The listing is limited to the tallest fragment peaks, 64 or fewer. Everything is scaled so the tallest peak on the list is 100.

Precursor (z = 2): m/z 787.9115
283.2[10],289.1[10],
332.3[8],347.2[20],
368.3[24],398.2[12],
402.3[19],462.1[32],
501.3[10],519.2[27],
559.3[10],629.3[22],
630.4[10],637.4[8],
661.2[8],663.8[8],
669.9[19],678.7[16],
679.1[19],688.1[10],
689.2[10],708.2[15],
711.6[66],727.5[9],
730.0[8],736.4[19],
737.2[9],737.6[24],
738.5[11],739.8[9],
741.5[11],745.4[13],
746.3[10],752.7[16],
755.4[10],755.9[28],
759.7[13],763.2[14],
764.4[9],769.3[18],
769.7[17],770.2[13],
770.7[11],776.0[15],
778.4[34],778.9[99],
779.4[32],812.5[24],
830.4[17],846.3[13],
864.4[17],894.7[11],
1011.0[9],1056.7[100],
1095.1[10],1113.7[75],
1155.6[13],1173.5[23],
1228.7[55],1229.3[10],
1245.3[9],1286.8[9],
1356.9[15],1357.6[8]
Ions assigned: 289.1 y3 | 347.2 b3 | 402.3 y4 | 462.1 b4 | 501.3 y5 | 519.2 b5 | 679.1 y13^2+ | 711.6 y7 | 745.4 b7-18 | 763.2 b7 | 764.4 b7 isotope | 778.9 precursor-18^2+ | 812.5 y8 | 846.3 b8-18 | 864.4 b8 | 1056.7 y10 | 1113.7 y11 | 1155.6 b11-18 | 1173.5 b11 | 1228.7 y12 | 1286.8 b12 | 1357.6 b13
Peptide candidates:
- M(ox)AQDGPFTPIVLAAK (high)
Formula: C71H115N17O21S; Monoisotopic mass: 1573.8174 Da; Error: -5.7 ppm; Explained intensity: 53%; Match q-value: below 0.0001; Order not shown by the fragments: M1-A2, P6-F7, P9-I10, A14-K15

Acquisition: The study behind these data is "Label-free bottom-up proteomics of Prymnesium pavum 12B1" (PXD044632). This one is from Prymnesium parvum. Experimental condition: strain: 12B1; material: lyophilized cell pellet; extract: tryptic peptides (urea/SDS lysate). Enzyme used for proteolysis: trypsin. Acquisition: CID on Orbitrap Fusion. Fragment masses are of low resolution, good to about 0.5 m/z.